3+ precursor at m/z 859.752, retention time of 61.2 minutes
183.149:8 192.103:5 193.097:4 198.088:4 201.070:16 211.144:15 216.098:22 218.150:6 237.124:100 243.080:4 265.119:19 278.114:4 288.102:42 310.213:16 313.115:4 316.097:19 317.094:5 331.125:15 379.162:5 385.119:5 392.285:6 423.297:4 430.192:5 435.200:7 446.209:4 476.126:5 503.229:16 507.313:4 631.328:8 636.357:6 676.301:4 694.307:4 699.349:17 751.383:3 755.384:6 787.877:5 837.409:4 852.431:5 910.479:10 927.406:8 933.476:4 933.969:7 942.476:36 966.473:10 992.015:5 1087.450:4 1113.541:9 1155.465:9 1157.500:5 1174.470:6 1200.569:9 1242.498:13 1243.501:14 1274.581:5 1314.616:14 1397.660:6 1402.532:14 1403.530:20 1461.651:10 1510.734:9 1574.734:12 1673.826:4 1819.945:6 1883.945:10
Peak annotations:
mz,ion
183.149,int(PL-CO)
198.088,int(NT-H2O)
211.144,int(PL)
216.098,int(NT)
237.124,a2
265.119,b2
278.114,int(YN)
310.213,int(VPL)
313.115,int(NTD-H2O)
331.125,int(NTD)
379.162,b3
392.285,y3
423.297,int(PLVL)
430.192,int(NTDV)
507.313,y4
636.357,y5
676.301,b6-H2O
694.307,b6
751.383,y6
787.877,y13^2
837.409,y14^2
852.431,y7
910.479,y16-CH4SO^2
933.476,y16-H2O^2
933.969,y16-NH3^2
942.476,y16^2
966.473,y8
992.015,y17^2
1113.541,y9
1200.569,y10
1314.616,y11
1397.660,y12-CH4SO
1461.651,y12
1510.734,y13-CH4SO
1574.734,y13
1819.945,y16-CH4SO
1883.945,y16
Sequences that fit:
  TYNTDVPLVLM[Oxidation]NSFNTDEDTK[Label:13C(6)15N(2)]K[Label:13C(6)15N(2)] (0.99)
PTMs: oxidation on M11, a heavy SILAC label on K21 and a heavy SILAC label on K22; Calculated monoisotopic mass: 2576.2287 Da; Backbone bonds with an ion: 16 of 21; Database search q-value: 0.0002; Protein: UTP--glucose-1-phosphate uridylyltransferase (UGP2, Q16851); Position in protein: 152-173

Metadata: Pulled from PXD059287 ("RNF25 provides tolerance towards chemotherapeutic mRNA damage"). The sample analysed here came from Homo sapiens. Digest: trypsin. Acquisition: HCD on Q Exactive Plus.